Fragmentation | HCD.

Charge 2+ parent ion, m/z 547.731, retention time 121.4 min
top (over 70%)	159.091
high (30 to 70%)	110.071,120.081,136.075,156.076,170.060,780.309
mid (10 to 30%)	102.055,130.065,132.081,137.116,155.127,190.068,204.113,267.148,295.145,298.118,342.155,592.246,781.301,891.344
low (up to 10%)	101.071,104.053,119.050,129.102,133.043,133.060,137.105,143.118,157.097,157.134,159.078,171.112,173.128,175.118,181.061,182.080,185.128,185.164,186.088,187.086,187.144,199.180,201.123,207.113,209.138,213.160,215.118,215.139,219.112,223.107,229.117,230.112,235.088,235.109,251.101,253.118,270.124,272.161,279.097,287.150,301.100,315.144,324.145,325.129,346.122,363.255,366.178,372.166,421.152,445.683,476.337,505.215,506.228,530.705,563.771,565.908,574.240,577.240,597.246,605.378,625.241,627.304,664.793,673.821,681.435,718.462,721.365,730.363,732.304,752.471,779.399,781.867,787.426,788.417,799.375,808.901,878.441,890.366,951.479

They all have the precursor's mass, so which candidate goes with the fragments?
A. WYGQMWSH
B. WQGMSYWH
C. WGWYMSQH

Option: B; peptide: WQGMSYWH.

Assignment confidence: confident, 99%
Assignments: 101.071 = Q immonium, 104.053 = M immonium, 110.071 = H immonium, 136.075 = Y immonium, 156.076 = y1, 159.091 = W immonium, 186.088 = int(QG), 223.107 = int(SY-CO), 251.101 = int(SY), 287.150 = a2, 298.118 = b2-NH3, 315.144 = b2, 324.145 = y2-H2O, 342.155 = y2, 372.166 = b3, 445.683 = y7-H2O^2+, 505.215 = y3, 574.240 = y4-H2O, 592.246 = y4, 780.309 = y6, 890.366 = y7-H2O, 891.344 = y7-NH3